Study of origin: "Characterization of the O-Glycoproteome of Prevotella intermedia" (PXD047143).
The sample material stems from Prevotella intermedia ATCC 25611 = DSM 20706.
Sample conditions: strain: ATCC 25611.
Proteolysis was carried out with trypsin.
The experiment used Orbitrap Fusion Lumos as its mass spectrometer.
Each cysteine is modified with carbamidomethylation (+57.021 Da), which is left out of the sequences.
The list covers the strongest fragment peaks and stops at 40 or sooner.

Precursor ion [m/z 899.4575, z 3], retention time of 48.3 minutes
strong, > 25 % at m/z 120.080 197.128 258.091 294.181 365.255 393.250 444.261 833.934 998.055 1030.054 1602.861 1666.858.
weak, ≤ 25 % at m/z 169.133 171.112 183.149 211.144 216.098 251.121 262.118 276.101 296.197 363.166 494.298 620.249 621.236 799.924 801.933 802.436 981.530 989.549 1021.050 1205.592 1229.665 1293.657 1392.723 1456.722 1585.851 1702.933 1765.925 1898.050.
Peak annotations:
y10	1293.657
y11 +Y	1456.722
y13 +PI	1666.858
y13^2	833.934
y14 +V	1765.925
y16^2 +PV	981.530
y17^2 +P	1030.054
b3 +GSM	276.101
y3-18	444.261
y10-64	1229.665
y11-64	1392.723
y13-64	1602.861
y13-64^2	801.933
y16-64	1898.050
y17-64^2	998.055
y17-18^2	1021.050
b3-18	258.091
b6-18	620.249
b6-17	621.236
internal-PPV	294.181
internal-PVV	296.197
internal-FNT	363.166
internal-PPVV	393.250
imm(F)	120.080
y13-64^2 13C	802.436
Best match: GSMFNTPPVVPIYTAM(+15.99)ENLRW(+15.99)IK
Assignment confidence: 35%
Other contenders: something unlisted, probability 65%